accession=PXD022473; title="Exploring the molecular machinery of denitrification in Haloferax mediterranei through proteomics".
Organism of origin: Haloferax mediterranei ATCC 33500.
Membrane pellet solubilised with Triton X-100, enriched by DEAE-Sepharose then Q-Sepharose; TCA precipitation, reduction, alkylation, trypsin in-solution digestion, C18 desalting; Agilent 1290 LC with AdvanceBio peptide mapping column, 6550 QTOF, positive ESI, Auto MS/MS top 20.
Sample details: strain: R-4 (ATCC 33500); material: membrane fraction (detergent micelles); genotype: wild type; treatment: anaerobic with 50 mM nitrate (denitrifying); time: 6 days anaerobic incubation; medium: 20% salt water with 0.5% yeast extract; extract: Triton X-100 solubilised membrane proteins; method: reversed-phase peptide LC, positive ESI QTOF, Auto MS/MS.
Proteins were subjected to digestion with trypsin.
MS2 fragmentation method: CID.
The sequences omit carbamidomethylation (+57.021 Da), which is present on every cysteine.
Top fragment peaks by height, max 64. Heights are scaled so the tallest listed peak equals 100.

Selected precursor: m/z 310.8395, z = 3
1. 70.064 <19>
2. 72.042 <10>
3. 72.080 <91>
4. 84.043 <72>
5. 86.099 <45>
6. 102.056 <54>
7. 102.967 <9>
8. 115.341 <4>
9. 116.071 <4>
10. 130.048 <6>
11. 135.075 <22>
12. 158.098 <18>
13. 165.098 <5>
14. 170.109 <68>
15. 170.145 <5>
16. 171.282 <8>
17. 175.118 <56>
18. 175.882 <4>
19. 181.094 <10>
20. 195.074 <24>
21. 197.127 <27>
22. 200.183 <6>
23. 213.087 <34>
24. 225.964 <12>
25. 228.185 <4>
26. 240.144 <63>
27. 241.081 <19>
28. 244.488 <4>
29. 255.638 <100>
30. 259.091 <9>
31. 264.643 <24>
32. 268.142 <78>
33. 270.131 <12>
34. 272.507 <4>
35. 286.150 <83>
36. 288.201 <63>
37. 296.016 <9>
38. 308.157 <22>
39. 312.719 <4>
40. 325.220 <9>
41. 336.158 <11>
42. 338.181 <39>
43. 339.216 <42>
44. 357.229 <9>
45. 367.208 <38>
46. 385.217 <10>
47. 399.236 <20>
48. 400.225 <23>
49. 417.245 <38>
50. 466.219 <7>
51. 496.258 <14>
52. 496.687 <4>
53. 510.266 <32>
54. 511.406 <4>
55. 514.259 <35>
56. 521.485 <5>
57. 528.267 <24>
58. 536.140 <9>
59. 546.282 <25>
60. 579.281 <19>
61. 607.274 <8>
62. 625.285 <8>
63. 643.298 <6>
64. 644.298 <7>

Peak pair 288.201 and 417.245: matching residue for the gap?
The residue mass of glutamate (E) is 129.043, which matches the gap of 129.044.

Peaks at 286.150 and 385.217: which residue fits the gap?
It works out to 99.067, which fits valine (V) (residue mass 99.068).

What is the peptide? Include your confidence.
1. ERVEEIR 0.98

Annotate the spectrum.
72.080 Imm-V
84.043 Imm-E-H2O
102.056 a1+
175.118 y1+
241.081 int(EE-H2O)
259.091 int(EE)
264.643 y4-H2O++
268.142 b2-H2O+
286.150 b2+
288.201 y2+
367.208 b3-H2O+
385.217 b3+
399.236 y3-H2O+
417.245 y3+
514.259 b4+
528.267 y4-H2O+
546.282 y4+
625.285 b5-H2O+
643.298 b5+

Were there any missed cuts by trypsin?
Missed after R2; count 1.